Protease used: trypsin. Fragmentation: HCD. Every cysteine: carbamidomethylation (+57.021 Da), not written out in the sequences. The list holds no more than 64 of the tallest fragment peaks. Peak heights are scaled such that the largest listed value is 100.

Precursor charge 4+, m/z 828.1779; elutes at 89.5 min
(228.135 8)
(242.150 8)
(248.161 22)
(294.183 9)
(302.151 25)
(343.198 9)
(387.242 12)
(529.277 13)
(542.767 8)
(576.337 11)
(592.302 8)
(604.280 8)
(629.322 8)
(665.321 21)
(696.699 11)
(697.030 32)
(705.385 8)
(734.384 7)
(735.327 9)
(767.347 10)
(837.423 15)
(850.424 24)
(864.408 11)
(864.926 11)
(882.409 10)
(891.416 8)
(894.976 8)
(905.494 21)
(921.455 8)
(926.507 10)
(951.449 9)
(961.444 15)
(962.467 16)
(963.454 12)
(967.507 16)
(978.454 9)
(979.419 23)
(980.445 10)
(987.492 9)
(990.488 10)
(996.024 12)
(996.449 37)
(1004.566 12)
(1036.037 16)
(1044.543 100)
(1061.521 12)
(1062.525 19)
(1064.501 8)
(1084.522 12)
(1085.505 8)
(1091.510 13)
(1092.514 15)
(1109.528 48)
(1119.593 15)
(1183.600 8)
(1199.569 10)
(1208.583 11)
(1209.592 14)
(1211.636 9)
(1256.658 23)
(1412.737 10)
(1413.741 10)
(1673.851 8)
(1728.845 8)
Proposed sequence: AGLTYNDFNILPGFINFGVHDVSLETNITK
Confidence: confident, 99%
Elemental formula: C152H229N37O46
Theoretical neutral mass: 3308.6717 Da
Precursor mass error: +3.2 ppm
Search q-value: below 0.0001
Neutral mass: 3308.682 Da
Residues the ladder does not order: A1-L3, Y5-D7, F14-I15, N16-F17, G18-V19, S23-L24, T26-I28, T29-K30
Ion assignments: 248.161 = y2; 576.337 = y5; 705.385 = y6; 905.494 = y8; 1004.566 = y9; 1119.593 = y10; 1256.658 = y11; 1412.737 = y13; 1673.851 = y15; 837.423 = y15++; 967.507 = y17++; 996.024 = y18++; 1044.543 = y19++; 696.699 = y19+++; 734.384 = y20+++; 242.150 = b3; 343.198 = b4; 735.327 = b7; 882.409 = b8; 996.449 = b9; 1109.528 = b10; 987.492 = y18-NH3++; 1036.037 = y19-NH3++; 979.419 = b9-NH3; 1091.510 = b10-H2O; 1092.514 = b10-NH3; 228.135 = internal NI; 302.151 = internal PGF; 529.277 = internal PGFIN; 1413.741 = y13 isotope